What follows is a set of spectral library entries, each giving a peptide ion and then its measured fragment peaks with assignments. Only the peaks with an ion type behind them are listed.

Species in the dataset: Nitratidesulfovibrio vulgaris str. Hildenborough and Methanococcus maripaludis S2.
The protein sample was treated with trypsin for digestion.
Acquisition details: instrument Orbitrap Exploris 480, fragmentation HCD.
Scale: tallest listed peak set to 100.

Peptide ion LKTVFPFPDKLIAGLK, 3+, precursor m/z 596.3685
120.08|20.8 (immonium F)
129.10|100.0 (y1-H2O)
130.09|3.8 (y1-NH3)
147.11|7.3 (y1)
173.13|9.5 (internal-TV-CO)
201.12|17.9 (internal-TV)
213.09|2.2 (internal-PD)
217.13|10.3 (internal-FP-CO)
225.16|2.3 (b2-NH3)
242.19|15.7 (b2)
245.13|10.1 (internal-FP)
317.22|4.4 (y3)
325.23|2.3 (b3-H2O)
341.18|2.9 (internal-PDK)
343.24|4.3 (b3)
348.19|3.6 (internal-TVF)
388.26|5.0 (y4)
392.20|3.1 (internal-FPF)
445.24|3.0 (internal-TVFP)
477.80|22.6 (y9++)
501.34|5.8 (y5)
551.34|8.0 (y10++)
558.67|9.8 (y15+++)
571.36|3.3 (b5-H2O)
578.33|3.7 (b10-H2O++)
589.37|6.5 (b5)
590.36|8.4 (precursor-H2O+++)
599.86|30.6 (y11++)
614.43|7.8 (y6)
673.40|41.9 (y12++)
686.42|2.4 (b6)
722.93|6.6 (y13++)
742.52|5.2 (y7)
764.45|4.4 (b14++)
773.46|33.7 (y14++)
815.49|2.5 (b7-H2O)
833.50|1.9 (b7)
837.51|5.3 (y15++)
857.55|4.8 (y8)
936.59|2.2 (y9-H2O)
954.60|46.0 (y9)
1101.66|6.7 (y10)
1198.72|28.3 (y11)
1345.79|6.0 (y12)
Chance of being right: 99%

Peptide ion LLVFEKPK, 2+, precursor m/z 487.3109
102.06|12.4 (immonium E)
120.08|34.4 (immonium F)
129.10|85.7 (y1-H2O)
130.09|14.1 (y1-NH3)
147.11|29.0 (y1)
199.18|84.7 (a2)
227.18|56.3 (b2)
244.17|17.8 (y2)
372.26|9.2 (y3)
374.23|11.2 (y6++)
501.30|13.3 (y4)
648.37|76.7 (y5)
747.44|100.0 (y6)
Chance of being right: 99%

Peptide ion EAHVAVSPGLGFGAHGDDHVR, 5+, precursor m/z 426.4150
110.07|30.9 (immonium H)
120.08|39.8 (immonium F)
127.09|5.8 (internal-PG-CO)
143.12|33.9 (internal-VA-CO)
155.08|20.2 (internal-PG)
171.11|10.8 (internal-VA)
175.12|14.7 (y1)
206.13|4.3 (y3++)
263.64|7.8 (y4++)
274.19|5.7 (y2)
279.13|9.4 (y7+++)
320.14|9.7 (b3-H2O)
338.15|19.6 (b3)
338.68|11.5 (b7-H2O++)
349.67|6.1 (y6++)
389.85|5.8 (y11+++)
411.25|19.2 (y3)
418.20|36.6 (y7++)
419.21|15.3 (b4-H2O)
437.22|17.0 (b4)
453.72|8.3 (y8++)
478.90|43.3 (y14+++)
480.26|4.3 (a5)
482.23|34.2 (y9++)
490.24|24.5 (b5-H2O)
508.25|41.4 (b5)
526.28|8.9 (y4)
555.76|17.0 (y10++)
584.27|100.0 (y11++)
607.32|28.5 (b6)
640.81|15.4 (y12++)
669.32|44.8 (y13++)
676.34|10.8 (b7-H2O)
694.35|11.5 (b7)
698.33|38.3 (y6)
835.38|14.6 (y7)
963.44|7.7 (y9)
Chance of being right: 99%